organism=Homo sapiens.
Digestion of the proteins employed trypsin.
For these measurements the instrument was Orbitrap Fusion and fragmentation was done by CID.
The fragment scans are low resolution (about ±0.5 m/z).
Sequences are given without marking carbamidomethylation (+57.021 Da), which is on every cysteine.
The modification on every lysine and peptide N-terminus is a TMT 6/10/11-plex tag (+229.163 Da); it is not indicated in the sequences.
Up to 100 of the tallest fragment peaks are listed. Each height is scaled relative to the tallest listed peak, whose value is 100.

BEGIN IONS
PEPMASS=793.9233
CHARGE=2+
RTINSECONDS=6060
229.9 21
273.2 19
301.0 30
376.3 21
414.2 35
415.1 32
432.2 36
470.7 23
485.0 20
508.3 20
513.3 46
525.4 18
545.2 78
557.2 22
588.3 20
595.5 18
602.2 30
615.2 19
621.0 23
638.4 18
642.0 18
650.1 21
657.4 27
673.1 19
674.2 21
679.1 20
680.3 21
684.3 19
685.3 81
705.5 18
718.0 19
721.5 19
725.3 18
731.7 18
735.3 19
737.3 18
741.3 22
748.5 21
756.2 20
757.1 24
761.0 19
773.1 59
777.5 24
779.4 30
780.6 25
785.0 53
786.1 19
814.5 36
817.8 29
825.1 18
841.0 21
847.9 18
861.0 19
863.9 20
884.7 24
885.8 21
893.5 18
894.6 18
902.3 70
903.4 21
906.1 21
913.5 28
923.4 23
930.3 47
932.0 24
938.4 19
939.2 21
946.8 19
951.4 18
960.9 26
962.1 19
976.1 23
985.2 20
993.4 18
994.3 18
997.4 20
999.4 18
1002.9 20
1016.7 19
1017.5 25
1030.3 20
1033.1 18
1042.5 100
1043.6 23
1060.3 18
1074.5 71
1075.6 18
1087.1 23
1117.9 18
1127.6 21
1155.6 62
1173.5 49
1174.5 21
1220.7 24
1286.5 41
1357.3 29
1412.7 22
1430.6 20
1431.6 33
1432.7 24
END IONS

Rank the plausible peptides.
ALVGDEVELPCR
How sure: very strong

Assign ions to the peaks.
a1 (273.2) | b1 (301.0) | b2 (414.2) | y3 (432.2) | b3 (513.3) | y4 (545.2) | y5 (674.2) | b5 (685.3) | y6-NH3 (756.2) | prec-H2O 2+ (785.0) | b6 (814.5) | y7 (902.3) | y7 isotope (903.4) | b7 (913.5) | y8-H2O (999.4) | y8 (1017.5) | b8 (1042.5) | b8 isotope (1043.6) | y9 (1074.5) | y9 isotope (1075.6) | b9 (1155.6) | y10 (1173.5) | y10 isotope (1174.5) | y11 (1286.5) | b11 (1412.7)

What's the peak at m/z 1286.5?
m/z 1286.5 represents y11, namely the last 11 residues (LVGDEVELPCR), charge 1+.